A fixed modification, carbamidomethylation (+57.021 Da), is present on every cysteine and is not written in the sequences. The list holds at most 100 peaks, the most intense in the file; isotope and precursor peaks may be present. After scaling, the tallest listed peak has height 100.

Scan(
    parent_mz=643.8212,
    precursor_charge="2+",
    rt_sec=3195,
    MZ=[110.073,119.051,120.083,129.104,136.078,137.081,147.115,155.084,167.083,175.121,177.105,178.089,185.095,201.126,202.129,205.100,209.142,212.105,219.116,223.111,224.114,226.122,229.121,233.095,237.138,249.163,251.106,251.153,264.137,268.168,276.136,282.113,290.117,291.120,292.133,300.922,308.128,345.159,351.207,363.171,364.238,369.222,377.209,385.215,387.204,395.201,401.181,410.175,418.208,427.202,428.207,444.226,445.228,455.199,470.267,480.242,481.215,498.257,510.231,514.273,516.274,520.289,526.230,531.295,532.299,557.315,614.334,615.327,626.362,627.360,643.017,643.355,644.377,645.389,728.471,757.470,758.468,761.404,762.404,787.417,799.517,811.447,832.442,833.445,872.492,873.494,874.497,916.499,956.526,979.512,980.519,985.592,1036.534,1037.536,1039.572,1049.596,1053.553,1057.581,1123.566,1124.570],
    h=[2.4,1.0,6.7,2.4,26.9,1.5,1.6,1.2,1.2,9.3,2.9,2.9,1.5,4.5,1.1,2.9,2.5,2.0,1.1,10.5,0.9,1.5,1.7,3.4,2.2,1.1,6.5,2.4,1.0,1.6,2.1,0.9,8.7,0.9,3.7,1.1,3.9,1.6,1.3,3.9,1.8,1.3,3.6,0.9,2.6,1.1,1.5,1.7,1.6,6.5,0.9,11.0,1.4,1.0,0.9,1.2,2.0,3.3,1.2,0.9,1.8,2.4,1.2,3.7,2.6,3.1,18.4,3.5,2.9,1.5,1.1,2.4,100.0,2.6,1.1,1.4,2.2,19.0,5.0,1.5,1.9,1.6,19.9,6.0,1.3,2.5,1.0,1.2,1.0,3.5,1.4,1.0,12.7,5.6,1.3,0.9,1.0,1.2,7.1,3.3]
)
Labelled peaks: 175.121 = y1, 387.204 = y3, 444.226 = y4, 557.315 = y5, 614.334 = y6, 761.404 = y7, 832.442 = y8, 979.512 = y9, 1036.534 = y10, 1123.566 = y11, 251.106 = b2, 308.128 = b3, 455.199 = b4, 427.202 = y4-NH3, 233.095 = b2-H2O, 290.117 = b3-H2O, 223.111 = a2, 155.084 = internal GP, 177.105 = internal GF-CO, 205.100 = internal GF, 219.116 = internal FA, 268.168 = internal LGP, 276.136 = internal GFA, 292.133 = internal SGF, 363.171 = internal SGFA, 120.083 = imm F, 136.078 = imm Y, 137.081 = imm Y M+1, 224.114 = a2 M+1, 291.120 = b3-H2O M+1, 428.207 = y4-NH3 M+1, 445.228 = y4 M+1, 762.404 = y7 M+1, 833.445 = y8 M+1, 980.519 = y9 M+1, 1037.536 = y10 M+1, 1124.570 = y11 M+1
Assignment: YSGFAFGLGPDR (secure)
Molecular formula: C60H83N15O17 | Calculated mass: 1285.6091 Da | Explained intensity: 52% | Bonds covered: 10 of 11 | Source protein: Phenylalanine--tRNA ligase alpha subunit (pheS, A0AAW9K7Y8) | Taxon: Carnobacterium maltaromaticum | Neutral mass: 1285.628 Da | Order taken from the database: P10-D11

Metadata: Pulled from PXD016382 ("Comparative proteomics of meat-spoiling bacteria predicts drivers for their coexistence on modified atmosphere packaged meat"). Sample conditions: material: bacterial cells; medium: meat simulation medium; time: exponential growth phase. Peptides were generated by digestion with trypsin. These are HCD spectra acquired on Q Exactive HF-X.